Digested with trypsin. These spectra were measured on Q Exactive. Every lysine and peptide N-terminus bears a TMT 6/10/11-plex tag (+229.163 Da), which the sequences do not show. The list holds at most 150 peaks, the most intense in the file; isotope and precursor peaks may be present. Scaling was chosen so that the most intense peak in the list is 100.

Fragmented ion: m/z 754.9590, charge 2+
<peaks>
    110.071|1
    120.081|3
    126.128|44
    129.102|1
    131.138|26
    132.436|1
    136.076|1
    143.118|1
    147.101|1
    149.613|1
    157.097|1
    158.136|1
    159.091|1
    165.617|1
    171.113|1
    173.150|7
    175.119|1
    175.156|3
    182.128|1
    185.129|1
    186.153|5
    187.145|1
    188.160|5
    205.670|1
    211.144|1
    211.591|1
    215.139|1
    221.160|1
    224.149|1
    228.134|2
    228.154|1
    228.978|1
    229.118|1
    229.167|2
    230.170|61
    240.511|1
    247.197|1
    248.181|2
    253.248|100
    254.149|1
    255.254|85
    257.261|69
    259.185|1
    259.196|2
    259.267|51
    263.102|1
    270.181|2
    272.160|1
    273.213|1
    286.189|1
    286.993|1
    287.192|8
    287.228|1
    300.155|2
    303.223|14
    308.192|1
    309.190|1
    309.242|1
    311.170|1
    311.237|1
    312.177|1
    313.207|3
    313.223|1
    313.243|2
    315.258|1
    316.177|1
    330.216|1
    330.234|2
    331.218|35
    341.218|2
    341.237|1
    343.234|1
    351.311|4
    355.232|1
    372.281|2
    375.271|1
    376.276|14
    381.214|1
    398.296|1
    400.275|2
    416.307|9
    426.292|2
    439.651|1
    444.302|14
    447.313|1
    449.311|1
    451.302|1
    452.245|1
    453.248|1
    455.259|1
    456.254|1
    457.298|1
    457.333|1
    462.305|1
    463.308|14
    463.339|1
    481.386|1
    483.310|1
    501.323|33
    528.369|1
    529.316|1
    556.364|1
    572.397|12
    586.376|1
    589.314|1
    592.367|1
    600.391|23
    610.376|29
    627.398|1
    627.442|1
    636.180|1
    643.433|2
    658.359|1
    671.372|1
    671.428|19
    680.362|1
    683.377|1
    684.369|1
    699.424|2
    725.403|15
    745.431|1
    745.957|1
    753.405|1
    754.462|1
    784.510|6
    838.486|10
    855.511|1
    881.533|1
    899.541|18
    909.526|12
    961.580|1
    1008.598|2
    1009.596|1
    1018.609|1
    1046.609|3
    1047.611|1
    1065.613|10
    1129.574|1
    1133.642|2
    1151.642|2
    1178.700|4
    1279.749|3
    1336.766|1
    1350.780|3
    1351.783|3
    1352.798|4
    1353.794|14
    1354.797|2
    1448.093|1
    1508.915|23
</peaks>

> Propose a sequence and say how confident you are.
TIGVALDFSK
Assignment confidence: confident, 99%

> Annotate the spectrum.
Imm-F	120.081
tag reporter	126.128
tag reporter	131.138
internal-GVA	228.134
tag ion	230.170
internal-IGV	270.181
internal-ALD	300.155
a1	303.223
b1	331.218
internal-IGVA	341.218
y1	376.276
a2	416.307
b2-H2O	426.292
b2	444.302
y2	463.308
b3-H2O	483.310
b3	501.323
a4	572.397
y3-H2O	592.367
b4	600.391
y3	610.376
a5	643.433
b5	671.428
y4	725.403
precursor-H2O 2+	745.957
b6	784.510
y5	838.486
b7-H2O	881.533
b7	899.541
y6	909.526
y7	1008.598
y7 isotope	1009.596
a8	1018.609
b8	1046.609
b8 isotope	1047.611
y8	1065.613
b9	1133.642
y9	1178.700
precursor	1508.915

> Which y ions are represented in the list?
y1, y2, y3, y4, y5, y6, y7, y8 and y9.

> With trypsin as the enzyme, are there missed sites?
No, none.

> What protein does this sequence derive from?
UspA domain-containing protein (KIW84_076603, A0A9D5A1D2, Pisum sativum), residues 31 to 40 (other genes whose proteins hold it: 1).